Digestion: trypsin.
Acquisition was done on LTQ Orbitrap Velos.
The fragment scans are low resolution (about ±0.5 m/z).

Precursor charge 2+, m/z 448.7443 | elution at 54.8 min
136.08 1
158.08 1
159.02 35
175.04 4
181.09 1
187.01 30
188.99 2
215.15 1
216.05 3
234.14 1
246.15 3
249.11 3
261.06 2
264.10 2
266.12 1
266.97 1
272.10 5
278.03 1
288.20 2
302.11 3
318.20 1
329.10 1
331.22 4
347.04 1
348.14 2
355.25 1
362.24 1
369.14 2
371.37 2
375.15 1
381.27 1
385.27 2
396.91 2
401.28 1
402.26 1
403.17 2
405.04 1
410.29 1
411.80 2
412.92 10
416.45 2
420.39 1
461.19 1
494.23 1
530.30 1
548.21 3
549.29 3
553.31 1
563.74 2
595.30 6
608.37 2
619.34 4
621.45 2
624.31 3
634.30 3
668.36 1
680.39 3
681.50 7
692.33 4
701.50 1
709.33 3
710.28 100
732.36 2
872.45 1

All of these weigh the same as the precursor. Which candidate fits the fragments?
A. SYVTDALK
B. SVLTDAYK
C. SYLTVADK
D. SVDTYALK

Selected: D, SVDTYALK. How many b and y ions does each candidate match? 2 for A, 7 for B, 2 for C and 9 for D.

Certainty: firm, 98%
Annotation: a2 = 159.02, b2 = 187.01, b3 = 302.11, y3 = 331.22, b4-H2O = 385.27, b5-H2O = 548.21, y5 = 595.30, b6-H2O = 619.34, y6-H2O = 692.33, y6 = 710.28, b7-H2O = 732.36